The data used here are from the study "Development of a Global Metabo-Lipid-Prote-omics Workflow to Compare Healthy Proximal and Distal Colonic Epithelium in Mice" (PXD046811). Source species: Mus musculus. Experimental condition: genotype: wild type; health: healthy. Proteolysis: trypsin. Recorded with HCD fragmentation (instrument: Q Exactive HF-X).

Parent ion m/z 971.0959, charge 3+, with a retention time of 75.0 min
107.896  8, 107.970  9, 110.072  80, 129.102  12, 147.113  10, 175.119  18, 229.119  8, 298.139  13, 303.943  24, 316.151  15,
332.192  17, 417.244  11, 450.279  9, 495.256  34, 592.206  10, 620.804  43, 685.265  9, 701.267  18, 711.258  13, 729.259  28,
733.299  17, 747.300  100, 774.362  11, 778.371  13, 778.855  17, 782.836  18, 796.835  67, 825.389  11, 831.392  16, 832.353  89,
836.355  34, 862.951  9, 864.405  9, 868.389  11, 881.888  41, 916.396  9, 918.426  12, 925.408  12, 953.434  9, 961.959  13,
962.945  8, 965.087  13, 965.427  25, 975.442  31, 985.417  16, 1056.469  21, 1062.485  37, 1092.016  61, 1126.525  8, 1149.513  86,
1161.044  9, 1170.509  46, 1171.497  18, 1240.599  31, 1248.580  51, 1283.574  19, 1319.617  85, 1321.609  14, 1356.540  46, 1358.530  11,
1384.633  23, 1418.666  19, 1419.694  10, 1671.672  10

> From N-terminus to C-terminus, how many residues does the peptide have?
It has 26 residues.

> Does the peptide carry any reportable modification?
Yes, it bears cyclised carbamidomethylation on C1 and carbamidomethylation on C9.

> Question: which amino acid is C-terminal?
Arginine [R].

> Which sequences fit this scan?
{"C[Pyro-carbamidomethyl]FAETHPEC[Carbamidomethyl]LQHVAVSSGSGQNDLER": 0.85}

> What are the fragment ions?
175.119 -> y1, 417.244 -> y3, 774.362 -> y6, 831.392 -> y7, 918.426 -> y8, 975.442 -> y9, 1062.485 -> y10, 1149.513 -> y11, 1248.580 -> y12, 1319.617 -> y13, 1418.666 -> y14, 778.371 -> y15 2+, 1092.016 -> y20 2+, 1384.633 -> y25 2+, 592.206 -> b5, 729.259 -> b6, 1356.540 -> b11, 747.300 -> b12 2+, 796.835 -> b13 2+, 832.353 -> b14 2+, 881.888 -> b15 2+, 925.408 -> b16 2+, 711.258 -> b6-H2O, 916.396 -> b16-H2O 2+, 701.267 -> a6, 965.087 -> precursor-H2O 3+, 965.427 -> precursor-NH3 3+, 229.119 -> internal DL, 110.072 -> immonium H

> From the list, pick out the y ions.
y1, y3, y6, y7, y8, y9, y10, y11, y12, y13, y14, y15, y20 and y25.

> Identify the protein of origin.
GMP reductase 1 (Gmpr, Q9DCZ1), residues 87 to 112.

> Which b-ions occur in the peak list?
b5, b6, b11, b12, b13, b14, b15 and b16.

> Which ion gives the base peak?
Ion b12 2+ is the peak at m/z 747.300: the first 12 residues (CFAETHPECLQH), charge 2+.